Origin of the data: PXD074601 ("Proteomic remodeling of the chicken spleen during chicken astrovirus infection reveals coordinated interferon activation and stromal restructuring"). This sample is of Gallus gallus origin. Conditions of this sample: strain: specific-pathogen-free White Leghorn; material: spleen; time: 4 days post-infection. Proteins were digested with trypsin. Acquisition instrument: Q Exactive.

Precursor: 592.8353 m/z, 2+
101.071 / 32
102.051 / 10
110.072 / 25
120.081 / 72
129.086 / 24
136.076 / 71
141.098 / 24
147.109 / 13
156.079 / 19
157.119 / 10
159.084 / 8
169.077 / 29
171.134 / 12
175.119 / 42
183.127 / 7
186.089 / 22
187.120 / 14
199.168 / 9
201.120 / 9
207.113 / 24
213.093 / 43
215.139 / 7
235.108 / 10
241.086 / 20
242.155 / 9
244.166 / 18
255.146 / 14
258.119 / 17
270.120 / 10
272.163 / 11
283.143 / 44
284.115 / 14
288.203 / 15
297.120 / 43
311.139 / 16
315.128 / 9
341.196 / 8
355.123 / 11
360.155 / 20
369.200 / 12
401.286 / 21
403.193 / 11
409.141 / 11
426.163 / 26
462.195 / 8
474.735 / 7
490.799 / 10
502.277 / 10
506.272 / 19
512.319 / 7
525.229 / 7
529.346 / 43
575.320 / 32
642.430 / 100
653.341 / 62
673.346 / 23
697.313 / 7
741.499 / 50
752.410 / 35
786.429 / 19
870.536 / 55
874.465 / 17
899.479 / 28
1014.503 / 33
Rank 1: EGQEVLQLLR
Probability correct: 99%
Mods: none | Formula: C51H89N15O17 | Theoretical neutral mass: 1183.6561 Da | Precursor mass error: -0.0 ppm | Bond coverage: 7 of 9 | Source protein: E3 ubiquitin-protein ligase (DTX3L, A0A8V0ZF21) | Location: 666-675 | Order taken from the database: E1-Q3
Identified fragments:
175.119 → y1+
288.203 → y2+
401.286 → y3+
529.346 → y4+
642.430 → y5+
741.499 → y6+
870.536 → y7+
315.128 → b3+
512.319 → y4-NH3+
490.799 → y8-H2O++
297.120 → b3-H2O+
426.163 → b4-H2O+
525.229 → b5-H2O+
101.071 → Imm-Q
Probable co-eluting peptide: APDFVFYAPR (2+), giving y4+ 506.272, y5+ 653.341, y6+ 752.410, y7+ 899.479, y8+ 1014.503